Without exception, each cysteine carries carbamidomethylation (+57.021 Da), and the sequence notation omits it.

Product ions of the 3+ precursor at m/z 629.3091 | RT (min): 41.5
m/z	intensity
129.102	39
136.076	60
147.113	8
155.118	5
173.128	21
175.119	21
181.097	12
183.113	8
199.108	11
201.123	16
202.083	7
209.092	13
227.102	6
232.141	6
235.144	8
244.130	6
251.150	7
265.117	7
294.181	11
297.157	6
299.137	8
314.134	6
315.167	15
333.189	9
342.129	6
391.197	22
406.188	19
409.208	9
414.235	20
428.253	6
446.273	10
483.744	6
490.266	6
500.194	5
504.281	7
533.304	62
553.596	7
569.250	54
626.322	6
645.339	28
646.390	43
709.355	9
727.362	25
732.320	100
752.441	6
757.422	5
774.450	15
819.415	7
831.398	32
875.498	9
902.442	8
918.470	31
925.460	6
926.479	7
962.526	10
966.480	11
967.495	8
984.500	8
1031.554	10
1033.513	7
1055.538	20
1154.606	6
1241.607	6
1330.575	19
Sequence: LSNLKPEDSAVYYCAR
Confidence: confident, 99%
Modifications: only the fixed ones; Monoisotopic mass: 1884.9040 Da; Precursor mass error: +0.8 ppm; Bond coverage: 10 of 15; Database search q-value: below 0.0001; Precursor neutral mass: 1884.905 Da; Order not fixed by the main ion series: L1-S2, P6-S9, C14-A15
Peak labels:
136.076  Y immonium
173.128  a2
175.119  y1
183.113  b2-H2O
201.123  b2
297.157  b3-H2O
315.167  b3
342.129  internal PED
406.188  y3
428.253  b4
483.744  b9-H2O++
569.250  y4
732.320  y5
984.500  b9
1055.538  b10
1154.606  b11
1330.575  y11

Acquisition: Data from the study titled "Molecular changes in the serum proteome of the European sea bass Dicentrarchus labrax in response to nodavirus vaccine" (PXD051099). Biological source: Dicentrarchus labrax. Sample details: material: blood serum. Digestion enzyme: trypsin. Data were collected on Orbitrap Exploris 480.